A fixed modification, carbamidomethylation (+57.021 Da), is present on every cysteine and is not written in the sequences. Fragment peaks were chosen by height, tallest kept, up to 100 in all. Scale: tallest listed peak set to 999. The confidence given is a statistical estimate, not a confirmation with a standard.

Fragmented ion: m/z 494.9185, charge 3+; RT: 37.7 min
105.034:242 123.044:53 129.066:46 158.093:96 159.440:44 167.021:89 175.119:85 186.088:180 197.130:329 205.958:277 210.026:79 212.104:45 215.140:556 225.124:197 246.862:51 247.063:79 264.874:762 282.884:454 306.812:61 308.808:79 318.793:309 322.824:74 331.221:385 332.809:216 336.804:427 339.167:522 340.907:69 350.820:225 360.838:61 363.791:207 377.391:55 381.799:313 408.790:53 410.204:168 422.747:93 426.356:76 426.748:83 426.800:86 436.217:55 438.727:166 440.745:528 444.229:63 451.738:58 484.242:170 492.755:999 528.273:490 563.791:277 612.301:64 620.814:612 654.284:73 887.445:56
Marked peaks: 129.066 -> internal AG, 158.093 -> y1-NH3, 175.119 -> y1, 186.088 -> internal NA, 212.104 -> internal PN, 215.140 -> a2, 225.124 -> b2-H2O, 331.221 -> y2, 339.167 -> b3-H2O, 410.204 -> b4-H2O, 444.229 -> y9 2+, 484.242 -> y10-NH3 2+, 492.755 -> y10 2+, 528.273 -> y11 2+, 563.791 -> y12 2+, 612.301 -> y13-NH3 2+, 620.814 -> y13 2+, 887.445 -> y9
Likeliest peptide: ELNAAPNAAGAGDRR
Estimated probability: 0.99
Calculated mass: 1481.7335 Da | Share of listed intensity explained: 46% | Bonds covered: 7 of 14 | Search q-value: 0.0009

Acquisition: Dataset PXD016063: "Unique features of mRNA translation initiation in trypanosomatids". Organisms in this study: Leishmania tarentolae and Trypanosoma cruzi strain CL Brener. Proteolysis: trypsin. Tandem mass spectra were obtained on Q Exactive.